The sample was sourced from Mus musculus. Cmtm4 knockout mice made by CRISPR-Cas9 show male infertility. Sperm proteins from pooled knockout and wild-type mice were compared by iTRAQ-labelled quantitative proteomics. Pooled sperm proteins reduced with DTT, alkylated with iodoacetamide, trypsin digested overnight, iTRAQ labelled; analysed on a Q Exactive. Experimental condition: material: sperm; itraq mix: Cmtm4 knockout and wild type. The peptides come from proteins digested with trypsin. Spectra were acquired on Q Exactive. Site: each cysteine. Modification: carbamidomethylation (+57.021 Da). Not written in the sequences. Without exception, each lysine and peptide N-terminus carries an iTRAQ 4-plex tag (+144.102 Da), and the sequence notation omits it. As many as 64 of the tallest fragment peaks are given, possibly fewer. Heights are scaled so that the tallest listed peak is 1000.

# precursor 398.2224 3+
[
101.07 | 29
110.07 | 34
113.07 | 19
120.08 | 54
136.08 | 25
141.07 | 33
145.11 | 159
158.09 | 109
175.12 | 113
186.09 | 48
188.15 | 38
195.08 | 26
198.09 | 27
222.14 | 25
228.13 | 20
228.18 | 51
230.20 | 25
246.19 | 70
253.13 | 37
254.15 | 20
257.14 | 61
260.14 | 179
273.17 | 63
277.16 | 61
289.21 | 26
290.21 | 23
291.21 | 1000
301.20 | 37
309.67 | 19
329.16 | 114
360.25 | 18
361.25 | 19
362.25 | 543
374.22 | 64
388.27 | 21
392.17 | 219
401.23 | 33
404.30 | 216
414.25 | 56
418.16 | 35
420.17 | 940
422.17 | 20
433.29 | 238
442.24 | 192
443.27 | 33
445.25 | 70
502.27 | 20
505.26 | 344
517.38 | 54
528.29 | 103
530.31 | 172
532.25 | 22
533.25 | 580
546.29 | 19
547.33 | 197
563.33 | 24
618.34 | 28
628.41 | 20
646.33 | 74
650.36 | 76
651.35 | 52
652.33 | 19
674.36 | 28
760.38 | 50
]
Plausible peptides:
* DCLINAAK (confidence 0.99)
Calculated monoisotopic mass: 1191.6525 Da
Mass error: -6.0 ppm
Matched intensity: 69%
Cleavages seen: 7 of 7
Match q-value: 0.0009
Assignments:
mz,ion
291.21,y1
420.17,b2
533.25,b3
362.25,y2
505.26,a3
433.29,y3
392.17,a2
547.33,y4
260.14,b1
530.31,y4-NH3
145.11,cleaved tag
158.09,int(NA-CO)
646.33,b4
760.38,b5
186.09,int(NA)
618.34,a4
228.13,int(IN)